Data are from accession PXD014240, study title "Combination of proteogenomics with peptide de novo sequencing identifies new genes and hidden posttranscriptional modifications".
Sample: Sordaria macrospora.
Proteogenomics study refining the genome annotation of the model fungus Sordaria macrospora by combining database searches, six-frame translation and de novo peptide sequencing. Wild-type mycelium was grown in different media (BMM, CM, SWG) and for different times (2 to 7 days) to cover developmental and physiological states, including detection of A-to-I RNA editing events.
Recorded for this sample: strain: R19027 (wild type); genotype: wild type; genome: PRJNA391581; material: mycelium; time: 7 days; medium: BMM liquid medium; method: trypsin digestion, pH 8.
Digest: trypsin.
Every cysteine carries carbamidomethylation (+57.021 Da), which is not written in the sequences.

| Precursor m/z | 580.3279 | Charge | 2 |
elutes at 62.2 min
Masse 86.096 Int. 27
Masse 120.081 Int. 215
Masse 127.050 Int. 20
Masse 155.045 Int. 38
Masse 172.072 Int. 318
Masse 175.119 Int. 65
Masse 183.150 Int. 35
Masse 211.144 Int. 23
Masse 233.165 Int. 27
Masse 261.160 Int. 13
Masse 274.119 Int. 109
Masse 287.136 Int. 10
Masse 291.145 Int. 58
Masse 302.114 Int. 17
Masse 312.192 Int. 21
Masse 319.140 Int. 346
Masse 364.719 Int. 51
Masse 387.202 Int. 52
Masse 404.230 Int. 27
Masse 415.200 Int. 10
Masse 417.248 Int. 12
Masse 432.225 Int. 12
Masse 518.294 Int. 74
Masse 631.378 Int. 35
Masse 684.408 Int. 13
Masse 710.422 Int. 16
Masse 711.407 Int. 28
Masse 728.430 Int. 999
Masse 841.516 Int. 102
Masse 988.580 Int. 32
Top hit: GNFLPITIER [99%]
PTMs: none; Molecular formula: C53H86N14O15; Calculated mass: 1158.6397 Da; Error: +1.3 ppm; Explained intensity: 93%; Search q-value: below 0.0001; Protein's organism: Sordaria macrospora; Observed mass: 1158.641 Da
Interpreted peaks:
728.430 → y6
319.140 → b3
172.072 → b2
120.081 → immonium F
841.516 → y7
518.294 → y4
175.119 → y1
291.145 → a3
364.719 → y6++
155.045 → b2-NH3
183.150 → int LP-CO
631.378 → y5
988.580 → y8
711.407 → y6-NH3
404.230 → a4
233.165 → int FL-CO
86.096 → immonium L/I
211.144 → int LP
312.192 → int PIT
302.114 → b3-NH3
710.422 → y6-H2O
261.160 → int FL
432.225 → b4
417.248 → y3
415.200 → b4-NH3
287.136 → y2-NH3